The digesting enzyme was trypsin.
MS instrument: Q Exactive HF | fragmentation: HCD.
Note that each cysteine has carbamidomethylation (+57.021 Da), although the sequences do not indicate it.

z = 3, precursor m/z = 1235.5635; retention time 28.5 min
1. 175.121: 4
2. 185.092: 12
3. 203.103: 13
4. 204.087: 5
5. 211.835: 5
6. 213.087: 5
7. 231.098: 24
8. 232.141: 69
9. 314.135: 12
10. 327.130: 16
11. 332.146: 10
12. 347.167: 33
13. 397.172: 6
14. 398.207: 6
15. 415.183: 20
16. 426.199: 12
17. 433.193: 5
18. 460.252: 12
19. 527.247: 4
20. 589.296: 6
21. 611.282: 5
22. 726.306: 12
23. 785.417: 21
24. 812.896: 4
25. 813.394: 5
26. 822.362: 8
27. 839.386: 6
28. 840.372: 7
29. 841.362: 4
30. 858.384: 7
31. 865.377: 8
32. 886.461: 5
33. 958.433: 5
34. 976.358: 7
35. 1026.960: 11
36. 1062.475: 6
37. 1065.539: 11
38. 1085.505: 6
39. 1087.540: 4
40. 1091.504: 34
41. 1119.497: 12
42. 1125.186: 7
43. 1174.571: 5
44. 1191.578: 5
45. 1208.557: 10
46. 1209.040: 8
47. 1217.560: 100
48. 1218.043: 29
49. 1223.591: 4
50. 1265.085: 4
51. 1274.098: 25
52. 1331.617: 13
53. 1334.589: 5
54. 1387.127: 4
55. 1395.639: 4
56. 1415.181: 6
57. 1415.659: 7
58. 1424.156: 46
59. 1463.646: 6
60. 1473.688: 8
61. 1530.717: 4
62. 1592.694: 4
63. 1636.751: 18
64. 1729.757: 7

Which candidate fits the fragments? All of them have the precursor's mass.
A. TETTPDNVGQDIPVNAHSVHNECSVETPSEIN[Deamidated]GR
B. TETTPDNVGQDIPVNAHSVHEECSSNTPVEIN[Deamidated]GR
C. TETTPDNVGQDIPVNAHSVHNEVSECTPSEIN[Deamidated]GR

Option B.

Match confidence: confident
Labelled peaks: y1 = 175.12, a2 = 203.10, b2-18 = 213.09, b2 = 231.10, y2 = 232.14, b3-18 = 314.14, int PDN = 327.13, b3 = 332.15, y3 = 347.17, b4-18 = 415.18, int PDNV = 426.20, b4 = 433.19, y4 = 460.25, y5 = 589.30, int PDNVGQ = 611.28, y7 = 785.42, b8-18 = 840.37, b8-17 = 841.36, b8 = 858.38, y15^2 = 865.38, y8 = 886.46, y17^2 = 958.43, y18^2 = 1026.96, y19^2 = 1062.48, y10 = 1087.54, y20^2 = 1119.50, y31^3 = 1125.19, y11 = 1174.57, y22-18^2 = 1208.56, y22-17^2 = 1209.04, y22^2 = 1217.56, y23-18^2 = 1265.09, y23^2 = 1274.10, y24^2 = 1331.62, y12 = 1334.59, y25-17^2 = 1387.13, y25^2 = 1395.64, y26^2 = 1424.16, y13 = 1463.65, y27^2 = 1473.69, y28^2 = 1530.72, y14 = 1592.69, y30^2 = 1636.75, y15 = 1729.76